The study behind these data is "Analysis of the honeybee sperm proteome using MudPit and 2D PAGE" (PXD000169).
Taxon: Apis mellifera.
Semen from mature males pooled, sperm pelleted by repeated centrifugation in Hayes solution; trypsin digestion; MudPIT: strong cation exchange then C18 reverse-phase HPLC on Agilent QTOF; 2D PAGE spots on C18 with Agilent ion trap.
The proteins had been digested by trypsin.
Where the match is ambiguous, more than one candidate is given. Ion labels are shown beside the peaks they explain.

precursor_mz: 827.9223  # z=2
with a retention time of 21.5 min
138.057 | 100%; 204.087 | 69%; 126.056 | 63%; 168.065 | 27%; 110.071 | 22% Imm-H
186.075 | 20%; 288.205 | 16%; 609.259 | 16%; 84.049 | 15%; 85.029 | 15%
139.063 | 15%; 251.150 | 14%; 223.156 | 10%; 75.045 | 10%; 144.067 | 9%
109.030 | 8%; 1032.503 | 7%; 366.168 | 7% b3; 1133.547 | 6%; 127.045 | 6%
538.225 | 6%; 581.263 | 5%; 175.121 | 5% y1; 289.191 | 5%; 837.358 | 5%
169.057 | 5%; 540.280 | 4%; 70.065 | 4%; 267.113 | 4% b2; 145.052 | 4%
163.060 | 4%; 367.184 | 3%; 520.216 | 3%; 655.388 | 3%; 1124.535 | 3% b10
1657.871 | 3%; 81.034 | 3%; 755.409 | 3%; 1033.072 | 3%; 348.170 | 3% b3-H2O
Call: HEVTQLTAMLEQVR
Est. probability: 60%